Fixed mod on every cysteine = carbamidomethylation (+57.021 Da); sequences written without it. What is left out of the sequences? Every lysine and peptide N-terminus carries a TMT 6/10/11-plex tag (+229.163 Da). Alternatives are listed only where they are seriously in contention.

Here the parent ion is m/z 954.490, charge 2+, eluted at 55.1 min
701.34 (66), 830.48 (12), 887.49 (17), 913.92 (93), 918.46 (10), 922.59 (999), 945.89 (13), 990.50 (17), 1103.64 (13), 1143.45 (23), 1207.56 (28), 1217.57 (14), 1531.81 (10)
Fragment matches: 701.34 (y(4)), 830.48 (y(5) +E), 990.50 (y(6) +C), 1217.57 (y(8) +NL), 1531.81 (y(12)), 918.46 (b(7)), 1207.56 (b(9) +CE)
Best match: M[+15.9949]GSGLNLCEPNNK
Confidence in the match: 90%
Monoisotopic mass: 1906.9647 Da; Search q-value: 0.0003; Taxon: Homo sapiens; Measured neutral mass: 1906.965 Da; Specificity: one end was not made by the enzyme; Residues whose order the peaks leave open: G2-L5, N6-L7, P10-K13

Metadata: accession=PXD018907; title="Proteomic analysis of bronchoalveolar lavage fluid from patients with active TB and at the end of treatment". Sample origin: Homo sapiens. Sample conditions: material: bronchoalveolar lavage fluid supernatant; mixed groups: active TB pretreatment and end of treatment in one TMT set; extract: albumin and IgG depleted, C18 StageTip fractionated peptides; fraction: fraction 3. The peptides come from proteins digested with trypsin. The mass spectrometer used was Orbitrap Fusion Lumos, with CID as the fragmentation method. MS2 resolution: low (0.5 m/z tolerance).